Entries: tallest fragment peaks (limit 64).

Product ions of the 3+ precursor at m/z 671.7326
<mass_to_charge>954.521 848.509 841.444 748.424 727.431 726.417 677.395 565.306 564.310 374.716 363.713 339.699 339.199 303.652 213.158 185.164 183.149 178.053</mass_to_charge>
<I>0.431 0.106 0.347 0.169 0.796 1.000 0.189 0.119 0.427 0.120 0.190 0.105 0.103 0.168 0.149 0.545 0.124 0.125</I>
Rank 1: VIPLAAPNLAVLDPNVAVAR [about even]
Fragment assignments: a2 = 185.16; b2 = 213.16; y7++ = 363.71; internal-PLAAPN = 564.31; y7 = 726.42; y8 = 841.44; y9 = 954.52

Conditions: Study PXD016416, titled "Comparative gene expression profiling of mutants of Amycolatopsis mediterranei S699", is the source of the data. Origin (species): Amycolatopsis mediterranei S699. Digestion enzyme: trypsin. Spectra from Q Exactive.